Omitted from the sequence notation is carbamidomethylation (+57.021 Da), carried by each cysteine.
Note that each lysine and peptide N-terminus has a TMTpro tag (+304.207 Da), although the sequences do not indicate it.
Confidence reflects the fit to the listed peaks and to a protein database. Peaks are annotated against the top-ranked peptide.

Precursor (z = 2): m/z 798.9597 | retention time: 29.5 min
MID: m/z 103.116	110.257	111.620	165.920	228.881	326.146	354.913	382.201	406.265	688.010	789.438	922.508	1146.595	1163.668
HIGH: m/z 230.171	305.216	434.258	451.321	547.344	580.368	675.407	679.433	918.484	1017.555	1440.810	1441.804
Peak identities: 451.321 [y1]; 580.368 [y2]; 679.433 [y3]; 922.508 [y5]; 1163.668 [y7]; 434.258 [b1]; 547.344 [b2]; 675.407 [b3]; 789.438 [b4]; 918.484 [b5]; 1017.555 [b6]; 1146.595 [b7]; 406.265 [a1]; 305.216 [whole tag]
Possible peptides:
- ELQNEVEK [99%]
Modified residues: only the fixed ones
Chemical formula: C57[13C]14H119N13[15N]4O23
Bonds covered: 7 of 7
Observed mass: 1595.905 Da
Residues the ladder does not order: none

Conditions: The analysed material came from Mus musculus. Chronic restraint stress was used to model depression in mice, and proteins of the medial prefrontal cortex were compared between stressed and control mice by TMT-labelled quantitative proteomics. Differential proteins were analysed for functional enrichment, pointing to synaptic function, autophagy and Wnt2b/beta-catenin signalling. Sample conditions: material: medial prefrontal cortex. The peptides come from proteins digested with trypsin. The experiment used Orbitrap Fusion Lumos as its mass spectrometer.